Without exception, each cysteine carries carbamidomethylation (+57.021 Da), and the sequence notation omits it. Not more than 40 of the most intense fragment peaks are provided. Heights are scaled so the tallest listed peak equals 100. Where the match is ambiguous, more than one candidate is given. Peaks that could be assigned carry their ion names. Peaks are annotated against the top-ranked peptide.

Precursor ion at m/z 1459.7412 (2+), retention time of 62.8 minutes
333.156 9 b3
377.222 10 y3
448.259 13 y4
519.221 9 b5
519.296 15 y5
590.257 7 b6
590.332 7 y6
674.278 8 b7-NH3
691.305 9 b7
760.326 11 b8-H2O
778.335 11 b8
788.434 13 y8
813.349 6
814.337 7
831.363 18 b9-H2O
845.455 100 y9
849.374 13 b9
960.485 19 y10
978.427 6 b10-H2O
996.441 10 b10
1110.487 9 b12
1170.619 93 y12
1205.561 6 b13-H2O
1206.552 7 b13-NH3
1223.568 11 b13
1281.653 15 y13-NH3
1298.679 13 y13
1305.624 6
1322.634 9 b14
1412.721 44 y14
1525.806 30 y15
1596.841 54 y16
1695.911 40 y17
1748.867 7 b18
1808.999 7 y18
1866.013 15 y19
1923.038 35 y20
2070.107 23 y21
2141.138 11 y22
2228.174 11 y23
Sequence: AFNADATSAFGGIVALNQPLDGPTAAAMVK
Assignment confidence: very high, 99%
PTMs: none
Calculated mass: 2917.4644 Da
Cleavages seen: 22 of 29
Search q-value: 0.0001
Organism: Synechocystis sp.
Residues whose order the peaks leave open: A1-N3, A4-D5, P19-L20, P23-T24, M28-K30

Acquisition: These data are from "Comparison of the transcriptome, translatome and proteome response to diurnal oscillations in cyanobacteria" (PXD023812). The sample was sourced from Synechocystis sp. PCC 6803 substr. GT-I. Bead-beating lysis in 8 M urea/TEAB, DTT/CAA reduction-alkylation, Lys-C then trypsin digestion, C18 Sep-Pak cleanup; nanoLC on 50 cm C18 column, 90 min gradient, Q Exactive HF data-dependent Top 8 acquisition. Experimental condition: strain: PCC 6803 substrain GT-I; material: cells; medium: BG-11; setting: turbidostat photobioreactor, artificial day-night light regime, 7% CO2. For digestion, trypsin was used. Acquisition details: instrument Q Exactive HF, fragmentation HCD.